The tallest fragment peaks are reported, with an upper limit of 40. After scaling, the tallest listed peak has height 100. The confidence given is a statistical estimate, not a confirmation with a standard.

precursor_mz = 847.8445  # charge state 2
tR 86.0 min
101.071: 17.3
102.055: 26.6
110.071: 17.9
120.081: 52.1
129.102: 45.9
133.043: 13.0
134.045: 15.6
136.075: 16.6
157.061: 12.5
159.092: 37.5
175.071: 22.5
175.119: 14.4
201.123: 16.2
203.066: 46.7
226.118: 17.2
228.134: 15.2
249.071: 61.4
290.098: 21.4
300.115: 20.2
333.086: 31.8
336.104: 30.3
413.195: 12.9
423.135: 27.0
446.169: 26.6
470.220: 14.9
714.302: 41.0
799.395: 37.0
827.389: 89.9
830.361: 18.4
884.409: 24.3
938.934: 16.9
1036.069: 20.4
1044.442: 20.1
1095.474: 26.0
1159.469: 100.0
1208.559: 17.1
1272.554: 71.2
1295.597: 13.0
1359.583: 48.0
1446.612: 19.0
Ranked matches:
  C[Pyro-carbamidomethyl]RLGPM[Oxidation]IGC[Carbamidomethyl]DLSSDD - 0.65
  C[Pyro-carbamidomethyl]RLGP[Oxidation]MIGC[Carbamidomethyl]DLSSDD - 0.10
  something unlisted - 0.25
The doubt is over which residue is modified.
Observed mass: 1693.674 Da
Assignments (first sequence):
133.043,imm. C(cam)
134.045,y1
157.061,int. SS-H2O
175.071,int. SS
201.123,int. LS
203.066,int. SD
249.071,y2
290.098,int. SSD
300.115,b2
333.086,int. GC[Carbamidomethyl]D
336.104,y3
413.195,b3
423.135,y4
446.169,int. IGC[Carbamidomethyl]D
470.220,b4
714.302,b6
799.395,a7
827.389,b7
884.409,b8
1044.442,b9
1095.474,b10-CH4SO
1159.469,b10
1208.559,b11-CH4SO
1272.554,b11
1359.583,b12
1446.612,b13

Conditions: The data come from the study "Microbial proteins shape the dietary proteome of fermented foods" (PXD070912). Sample details: material: tempeh; extract: SDS lysate, S-Trap tryptic peptides. The digestion used trypsin. Peptides were fragmented with HCD and the spectra were recorded on Orbitrap Exploris 480.